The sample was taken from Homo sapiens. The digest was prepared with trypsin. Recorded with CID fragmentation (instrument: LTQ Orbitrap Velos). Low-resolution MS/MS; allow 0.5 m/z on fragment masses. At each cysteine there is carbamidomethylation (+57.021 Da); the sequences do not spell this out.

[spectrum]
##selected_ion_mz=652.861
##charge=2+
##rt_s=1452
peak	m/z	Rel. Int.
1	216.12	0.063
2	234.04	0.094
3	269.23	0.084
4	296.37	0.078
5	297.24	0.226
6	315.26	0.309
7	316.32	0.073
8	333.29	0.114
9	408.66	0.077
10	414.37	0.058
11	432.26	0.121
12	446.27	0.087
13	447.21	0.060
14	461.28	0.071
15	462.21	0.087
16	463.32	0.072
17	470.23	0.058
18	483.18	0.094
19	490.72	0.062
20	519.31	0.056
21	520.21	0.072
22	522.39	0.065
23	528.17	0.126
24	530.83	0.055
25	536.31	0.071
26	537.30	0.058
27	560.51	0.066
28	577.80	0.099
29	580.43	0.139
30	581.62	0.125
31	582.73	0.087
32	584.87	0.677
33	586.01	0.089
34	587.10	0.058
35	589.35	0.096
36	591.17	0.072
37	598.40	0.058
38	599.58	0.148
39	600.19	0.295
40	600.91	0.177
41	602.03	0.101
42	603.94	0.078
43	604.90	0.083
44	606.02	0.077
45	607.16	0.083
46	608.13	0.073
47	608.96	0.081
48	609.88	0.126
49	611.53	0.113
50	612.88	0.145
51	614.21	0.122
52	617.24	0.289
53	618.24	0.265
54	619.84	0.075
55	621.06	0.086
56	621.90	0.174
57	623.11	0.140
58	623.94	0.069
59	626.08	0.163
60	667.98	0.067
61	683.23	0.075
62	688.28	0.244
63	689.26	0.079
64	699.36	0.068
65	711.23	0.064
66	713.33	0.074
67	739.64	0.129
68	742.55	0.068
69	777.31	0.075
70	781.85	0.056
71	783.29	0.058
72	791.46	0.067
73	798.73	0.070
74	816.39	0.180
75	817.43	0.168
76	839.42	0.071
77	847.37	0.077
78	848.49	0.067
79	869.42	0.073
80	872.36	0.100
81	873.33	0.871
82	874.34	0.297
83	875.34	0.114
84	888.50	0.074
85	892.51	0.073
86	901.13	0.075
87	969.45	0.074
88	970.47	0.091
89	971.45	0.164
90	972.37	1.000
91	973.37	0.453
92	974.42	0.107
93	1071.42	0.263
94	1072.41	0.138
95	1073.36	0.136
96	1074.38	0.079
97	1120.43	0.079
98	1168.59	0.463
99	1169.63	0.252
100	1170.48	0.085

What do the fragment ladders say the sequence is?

Precursor m/z 652.861 at 2+ works out to 1303.707 Da neutral mass.

In the y series, reading runs from the C-terminus and begins at water plus a proton (19.018):
y ion 528.17: +509.15 = a stretch that the mass alone does not identify
y ion 688.28: +160.11 = C(+57.02)
y ion 816.39: +128.11 = K/Q
y ion 873.33: +56.94 = G
y ion 972.37: +99.04 = V
y ion 1071.42: +99.05 = V
y ion 1168.59: +97.17 = P
From the last y ion to the intact peptide (MH+): 136.12 = a stretch that the mass alone does not identify

b fragments, read from the N-terminus, starting with one proton (1.007):
b ion 234.04: +233.03 = a stretch that the mass alone does not identify
b ion 333.29: +99.25 = V
b ion 432.26: +98.97 = V
b ion 617.24: +184.98 = tentatively A + N, or G + K/Q, order unknown
b ion 777.31: +160.07 = C(+57.02)
b ion 1120.43: +343.12 = a stretch that the mass alone does not identify
Spacing between the final b ion and MH+ minus water: 166.27 = a stretch that the mass alone does not identify

Sequence with mass gaps: [gap 136.12]PVVG(K/Q)C[gap 343.12][gap 166.27].

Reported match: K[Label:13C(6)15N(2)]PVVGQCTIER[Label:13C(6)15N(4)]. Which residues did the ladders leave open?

K[Label:13C(6)15N(2)] weighs 136.109, for the gap of 136.12.
TIE weighs 343.174, for the gap of 343.12.
R[Label:13C(6)15N(4)] weighs 166.109, for the gap of 166.27.
Its calculated mass is 1303.704 Da, and the precursor gives 1303.707.

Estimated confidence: almost certain
Peak labels: 216.12 is b2-H2O; 234.04 is b2; 315.26 is b3-H2O; 333.29 is b3; 408.66 is y6 2+; 414.37 is b4-H2O; 432.26 is b4; 461.28 is a5; 528.17 is y4; 584.87 is y10 2+; 617.24 is b6; 688.28 is y5; 689.26 is y5 13C; 777.31 is b7; 816.39 is y6; 873.33 is y7; 874.34 is y7 13C; 972.37 is y8; 973.37 is y8 13C; 1071.42 is y9; 1072.41 is y9 13C; 1120.43 is b10; 1168.59 is y10; 1169.63 is y10 13C